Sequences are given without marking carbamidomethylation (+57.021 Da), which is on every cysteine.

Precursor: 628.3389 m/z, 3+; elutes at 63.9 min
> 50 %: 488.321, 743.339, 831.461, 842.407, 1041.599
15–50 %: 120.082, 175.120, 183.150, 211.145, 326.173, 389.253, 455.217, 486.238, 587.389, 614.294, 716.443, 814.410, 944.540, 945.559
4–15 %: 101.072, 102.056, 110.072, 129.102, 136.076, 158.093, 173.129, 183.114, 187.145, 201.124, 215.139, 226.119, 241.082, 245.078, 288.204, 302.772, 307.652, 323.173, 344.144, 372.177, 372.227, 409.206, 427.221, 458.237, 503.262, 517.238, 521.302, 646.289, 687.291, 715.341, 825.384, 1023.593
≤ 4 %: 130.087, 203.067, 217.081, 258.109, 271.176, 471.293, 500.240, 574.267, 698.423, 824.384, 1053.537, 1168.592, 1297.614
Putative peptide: PPQYQEVPLDEVVTLR, probability 99%
Calculated monoisotopic mass: 1881.9836 Da
Precursor mass error: +6.0 ppm
Bond coverage: 12 of 15
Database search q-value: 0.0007
Peptide ends: one end was not made by the enzyme
Assignments:
m/z 743.339: b6+
m/z 831.461: y7+
m/z 842.407: b7+
m/z 488.321: y4+
m/z 1041.599: y9+
m/z 326.173: internal EVP
m/z 183.150: internal PL-CO
m/z 587.389: y5+
m/z 944.540: y8+
m/z 175.120: y1+
m/z 814.410: a7+
m/z 614.294: b5+
m/z 486.238: b4+
m/z 389.253: y3+
m/z 455.217: internal PLDE
m/z 211.145: internal PL
m/z 102.056: immonium E
m/z 323.173: b3+
m/z 245.078: internal DE
m/z 715.341: a6+
m/z 521.302: y9++
m/z 136.076: immonium Y
m/z 288.204: y2+
m/z 201.124: internal VT
m/z 372.227: y3-NH3+
m/z 187.145: internal TL-CO
m/z 825.384: b7-NH3+
m/z 183.114: internal VT-H2O
m/z 344.144: internal DEV
m/z 1023.593: y9-H2O+
m/z 101.072: immonium Q
m/z 646.289: internal PQYQE
m/z 173.129: internal VT-CO
m/z 226.119: internal PQ
m/z 215.139: internal TL
m/z 158.093: y1-NH3+
m/z 471.293: y4-NH3+
m/z 217.081: internal DE-CO
m/z 271.176: y2-NH3+
m/z 698.423: y6-H2O+
m/z 258.109: internal QE

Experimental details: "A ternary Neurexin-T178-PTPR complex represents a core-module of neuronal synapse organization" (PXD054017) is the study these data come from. Species in the dataset: Mus musculus and Rattus norvegicus. The peptides result from digestion with trypsin. Fragmentation by HCD.